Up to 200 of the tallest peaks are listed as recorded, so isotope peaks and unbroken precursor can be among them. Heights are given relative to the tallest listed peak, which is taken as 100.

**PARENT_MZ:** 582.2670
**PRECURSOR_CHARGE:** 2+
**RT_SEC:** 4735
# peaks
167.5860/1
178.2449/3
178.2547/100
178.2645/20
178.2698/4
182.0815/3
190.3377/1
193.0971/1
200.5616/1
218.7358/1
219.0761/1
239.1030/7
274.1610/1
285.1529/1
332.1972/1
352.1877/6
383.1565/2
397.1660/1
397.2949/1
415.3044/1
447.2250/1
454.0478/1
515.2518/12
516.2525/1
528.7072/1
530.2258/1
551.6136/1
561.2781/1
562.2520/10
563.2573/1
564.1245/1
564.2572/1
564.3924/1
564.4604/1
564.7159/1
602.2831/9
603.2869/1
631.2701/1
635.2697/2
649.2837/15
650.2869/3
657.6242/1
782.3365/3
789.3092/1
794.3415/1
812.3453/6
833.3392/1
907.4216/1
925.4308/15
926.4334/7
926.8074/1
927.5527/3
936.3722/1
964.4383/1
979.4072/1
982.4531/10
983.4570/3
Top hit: AIFDDSYLGY
Assignment confidence: 99%
Alternative assignments: n/a
Elemental formula: C55H74N10O18; Calculated monoisotopic mass: 1162.5183 Da; Matched intensity: 42%; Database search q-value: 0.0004; From protein: Integrin alpha-V (ITGAV, P06756); Protein positions: 245-254; Taxon: Homo sapiens; Order taken from the database: A1-I2
Identified fragments: y1 = 182.0815, y2 = 239.1030, b3 = 332.1972, y3 = 352.1877, b4 = 447.2250, y4 = 515.2518, y4 iso1 = 516.2525, b5 = 562.2520, b5 iso1 = 563.2573, y5 = 602.2831, y5 iso1 = 603.2869, b6-H2O = 631.2701, b6 = 649.2837, b6 iso1 = 650.2869, b7-H2O = 794.3415, b7 = 812.3453, b8-H2O = 907.4216, b8 = 925.4308, b8 iso1 = 926.4334, b9-H2O = 964.4383, y8 = 979.4072, b9 = 982.4531, b9 iso1 = 983.4570

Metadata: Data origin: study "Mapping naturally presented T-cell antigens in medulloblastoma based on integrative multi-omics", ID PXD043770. Sample from Homo sapiens. Sample details: material: brain tumor tissue; clinical group: medulloblastoma; extract: HLA class I immunoprecipitation (W6/32). Enzyme field: none; sample not digested. These are CID spectra acquired on Orbitrap Fusion Lumos.